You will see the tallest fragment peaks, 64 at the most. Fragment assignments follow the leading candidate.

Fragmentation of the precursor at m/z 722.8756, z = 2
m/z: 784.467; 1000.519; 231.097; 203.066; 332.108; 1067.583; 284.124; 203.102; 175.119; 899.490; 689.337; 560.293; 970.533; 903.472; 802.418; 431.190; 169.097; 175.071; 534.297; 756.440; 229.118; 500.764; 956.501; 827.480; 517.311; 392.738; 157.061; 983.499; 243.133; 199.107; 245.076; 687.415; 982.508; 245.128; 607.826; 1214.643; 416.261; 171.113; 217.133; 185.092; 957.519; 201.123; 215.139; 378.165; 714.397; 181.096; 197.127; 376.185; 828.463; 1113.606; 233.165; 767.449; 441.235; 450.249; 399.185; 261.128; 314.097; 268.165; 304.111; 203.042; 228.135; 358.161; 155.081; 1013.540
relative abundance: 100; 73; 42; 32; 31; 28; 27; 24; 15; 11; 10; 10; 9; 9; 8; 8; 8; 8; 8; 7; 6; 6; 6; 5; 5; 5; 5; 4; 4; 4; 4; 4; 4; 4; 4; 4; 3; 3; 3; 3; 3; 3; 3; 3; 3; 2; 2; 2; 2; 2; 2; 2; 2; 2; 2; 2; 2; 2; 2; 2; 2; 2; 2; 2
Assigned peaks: internal PG (155.081), internal PA (169.097), internal GL (171.113), y1 (175.119), internal LT-H2O (197.127), a2 (203.102), internal LT (215.139), internal FP-CO (217.133), b2 (231.097), internal FP (245.128), internal PGL (268.165), internal PAD (284.124), b3 (378.165), y8^2+ (392.738), y4 (416.261), internal FPAD (431.190), y9^2+ (450.249), y5 (517.311), y11^2+ (534.297), y12^2+ (607.826), y7 (687.415), y8-NH3 (767.449), y8 (784.467), y9 (899.490), y10 (970.533), y11 (1067.583), y12 (1214.643)
Interpretation: TEFPADPGLTGALR
Posterior probability: 99%
Mods: none
Theoretical neutral mass: 1443.7358 Da
Error: +0.6 ppm
Cleavages seen: 9 of 13
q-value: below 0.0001
Source protein: adenosylhomocysteine nucleosidase (mtnN, Q1LIF6)
Measured neutral mass: 1443.737 Da
Further peaks fit a co-eluting peptide: SDELPTLEAQWR [z=2] - b2 (203.066), b3 (332.108), y4 (560.293), y5 (689.337), y6 (802.418), y7 (903.472), y8 (1000.519), y9 (1113.606)

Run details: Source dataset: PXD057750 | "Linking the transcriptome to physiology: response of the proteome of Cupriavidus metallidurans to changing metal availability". The material is from Cupriavidus metallidurans CH34. Peptides were generated by digestion with trypsin. The spectra come from Orbitrap Exploris 480, and fragmentation was by HCD.